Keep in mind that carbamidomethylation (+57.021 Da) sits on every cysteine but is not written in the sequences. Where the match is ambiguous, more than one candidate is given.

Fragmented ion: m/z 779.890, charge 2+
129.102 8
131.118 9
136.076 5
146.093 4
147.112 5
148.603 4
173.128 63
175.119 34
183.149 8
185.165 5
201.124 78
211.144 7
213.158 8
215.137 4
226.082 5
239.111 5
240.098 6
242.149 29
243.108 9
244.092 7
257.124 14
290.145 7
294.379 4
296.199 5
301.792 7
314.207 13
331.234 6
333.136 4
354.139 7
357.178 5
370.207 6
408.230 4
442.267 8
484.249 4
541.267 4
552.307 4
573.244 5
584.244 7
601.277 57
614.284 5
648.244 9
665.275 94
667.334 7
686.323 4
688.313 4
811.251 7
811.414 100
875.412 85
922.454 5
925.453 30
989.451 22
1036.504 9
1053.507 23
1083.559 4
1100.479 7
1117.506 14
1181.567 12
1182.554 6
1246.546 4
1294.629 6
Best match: TVLQQNPIPMM(ox)DR 60%; or TVLQQNPIPM(ox)MDR 35%
These differ only in where the modification sits.
Neutral mass: 1557.765 Da
Fragment annotation (first sequence):
129.102 8 ?
131.118 9 ?
136.076 5 ?
146.093 4 ?
147.112 5 ?
148.603 4 ?
173.128 63 a2
175.119 34 y1
183.149 8 PI-CO internal
185.165 5 VL-CO internal
201.124 78 b2
211.144 7 PI internal
213.158 8 VL internal
215.137 4 ?
226.082 5 ?
239.111 5 ?
240.098 6 ?
242.149 29 LQ internal
243.108 9 QN internal
244.092 7 ?
257.124 14 QQ internal
290.145 7 y2
294.379 4 ?
296.199 5 b3-H2O
301.792 7 ?
314.207 13 b3
331.234 6 ?
333.136 4 ?
354.139 7 ?
357.178 5 ?
370.207 6 LQQ internal
408.230 4 ?
442.267 8 b4
484.249 4 LQQN internal
541.267 4 ?
552.307 4 ?
573.244 5 ?
584.244 7 ?
601.277 57 y5-CH4SO
614.284 5 y10-H2O++
648.244 9 y5-NH3
665.275 94 y5
667.334 7 b6-NH3
686.323 4 ?
688.313 4 ?
811.251 7 ?
811.414 100 y7-CH4SO
875.412 85 y7
922.454 5 ?
925.453 30 y8-CH4SO
989.451 22 y8
1036.504 9 ?
1053.507 23 ?
1083.559 4 ?
1100.479 7 y9-NH3
1117.506 14 y9
1181.567 12 y10-CH4SO
1182.554 6 ?
1246.546 4 ?
1294.629 6 ?

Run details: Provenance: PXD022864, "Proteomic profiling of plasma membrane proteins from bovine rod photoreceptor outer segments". The study's record names Bos taurus and Mus musculus. The sample: material: retina serial section; section number: 2. Proteins were digested with trypsin. Instrument: Q Exactive HF; fragmentation: HCD.